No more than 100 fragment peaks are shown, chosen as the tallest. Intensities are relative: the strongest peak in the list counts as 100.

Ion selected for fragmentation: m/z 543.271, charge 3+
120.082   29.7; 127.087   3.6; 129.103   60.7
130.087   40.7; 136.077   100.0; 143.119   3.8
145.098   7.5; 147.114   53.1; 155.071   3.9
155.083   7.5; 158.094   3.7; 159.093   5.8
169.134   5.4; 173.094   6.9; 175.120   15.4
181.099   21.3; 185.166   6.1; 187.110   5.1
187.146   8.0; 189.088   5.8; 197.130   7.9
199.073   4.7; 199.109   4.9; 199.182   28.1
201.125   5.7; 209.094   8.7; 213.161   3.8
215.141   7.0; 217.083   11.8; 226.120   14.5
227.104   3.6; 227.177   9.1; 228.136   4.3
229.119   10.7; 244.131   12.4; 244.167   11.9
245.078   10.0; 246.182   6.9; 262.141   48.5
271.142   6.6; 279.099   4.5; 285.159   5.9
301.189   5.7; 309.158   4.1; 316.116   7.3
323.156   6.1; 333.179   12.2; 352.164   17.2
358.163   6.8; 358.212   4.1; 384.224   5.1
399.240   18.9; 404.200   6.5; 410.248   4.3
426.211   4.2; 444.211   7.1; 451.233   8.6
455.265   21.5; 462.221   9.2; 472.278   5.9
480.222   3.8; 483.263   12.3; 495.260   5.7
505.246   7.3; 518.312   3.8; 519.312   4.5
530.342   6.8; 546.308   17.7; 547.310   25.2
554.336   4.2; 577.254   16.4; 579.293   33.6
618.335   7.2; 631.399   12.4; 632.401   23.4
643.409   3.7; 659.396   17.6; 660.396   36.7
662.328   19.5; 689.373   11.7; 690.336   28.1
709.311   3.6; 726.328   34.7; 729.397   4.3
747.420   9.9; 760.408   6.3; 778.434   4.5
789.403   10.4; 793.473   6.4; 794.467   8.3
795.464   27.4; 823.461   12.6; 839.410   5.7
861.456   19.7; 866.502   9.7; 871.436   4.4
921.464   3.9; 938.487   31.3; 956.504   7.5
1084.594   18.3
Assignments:
147.114	y1+ +K
262.141	y2+ +D
333.179	y3+ +A
462.221	y4+ +E
577.254	y5+ +D
690.336	y6+ +L
789.403	y7+ +V
352.164	b3+ +VDH
451.233	b4+ +V
226.120	b4++
579.293	b5+ +Q
726.328	b6+ +M[Oxidation]
839.410	b7+ +I
938.487	b8+ +V
129.103	y1-H2O+
130.087	y1-NH3+
244.131	y2-H2O+
444.211	y4-H2O+
662.328	b6-CH4SO+
921.464	b8-NH3+
187.110	a2+
316.116	internal DEA
358.163	internal LDE
480.222	internal DHVQ
Match: VDHVQM[Oxidation]IVLDEADK, very high, 99%
Molecular formula: C69H114N18O25S; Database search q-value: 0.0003; Source protein: Probable ATP-dependent RNA helicase DDX6 (DDX6, P26196); Location: 237-250; Measured neutral mass: 1626.791 Da; Order not fixed by the main ion series: V1-H3

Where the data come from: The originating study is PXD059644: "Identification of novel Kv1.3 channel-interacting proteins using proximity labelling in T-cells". Biological source: Homo sapiens. Proximity-labelling proteomics to find proteins interacting with the Kv1.3 potassium channel in Jurkat T cells. TurboID was fused to the N or C terminus of Kv1.3, or to a C-terminal fusion lacking the PDZ-binding motif, and stably expressed. Biotinylated proteins (streptavidin pull-down) and whole-cell proteomes were compared with untransduced control cells (n=3 per group). Conditions of this sample: strain: Jurkat clone E6-1; material: cells; medium: RPMI-1640 with 10% FBS. The enzyme used for digestion was trypsin. The peptides were measured on Q Exactive. Charge deconvolution was applied to those fragments whose charge was readable.